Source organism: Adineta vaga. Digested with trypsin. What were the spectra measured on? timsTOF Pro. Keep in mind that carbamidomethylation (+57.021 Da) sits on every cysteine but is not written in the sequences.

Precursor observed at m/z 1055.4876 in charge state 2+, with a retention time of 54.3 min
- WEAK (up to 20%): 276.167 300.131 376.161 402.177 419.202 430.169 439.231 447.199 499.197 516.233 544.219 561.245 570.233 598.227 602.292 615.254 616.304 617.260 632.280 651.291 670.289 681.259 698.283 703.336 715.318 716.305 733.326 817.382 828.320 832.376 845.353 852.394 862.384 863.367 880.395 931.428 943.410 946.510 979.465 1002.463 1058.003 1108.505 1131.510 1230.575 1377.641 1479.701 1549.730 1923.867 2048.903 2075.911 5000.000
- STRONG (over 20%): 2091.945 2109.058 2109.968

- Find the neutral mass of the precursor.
  2108.961 Da, found by subtracting 1.00728 from the m/z and multiplying the difference by 2.

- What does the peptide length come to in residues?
  18 residues in total.

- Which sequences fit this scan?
  ANNFNATFVEANNTYYTR
Chance of being right: 0.99

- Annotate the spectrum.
  276.167 [y2]; 300.131 [b3]; 376.161 [int(NNF)]; 419.202 [a4]; 430.169 [b4-NH3]; 439.231 [y3]; 447.199 [b4]; 544.219 [b5-NH3]; 561.245 [b5]; 602.292 [y4]; 615.254 [b6-NH3]; 632.280 [b6]; 703.336 [y5]; 715.318 [b7-H2O]; 716.305 [b7-NH3]; 733.326 [b7]; 817.382 [y6]; 862.384 [b8-H2O]; 863.367 [b8-NH3]; 880.395 [b8]; 931.428 [y7]; 979.465 [b9]; 1002.463 [y8]; 1108.505 [b10]; 1131.510 [y9]; 1230.575 [y10]; 1377.641 [y11]; 1549.730 [y13]; 2109.968 [precursor]

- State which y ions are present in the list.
  y2, y3, y4, y5, y6, y7, y8, y9, y10, y11 and y13.

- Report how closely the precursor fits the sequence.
  Calc. m/z 1055.4849, error +2.6 ppm.

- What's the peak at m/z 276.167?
  m/z 276.167 = y2; the last 2 residues (TR), charge 1+.

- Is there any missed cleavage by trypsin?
  None present.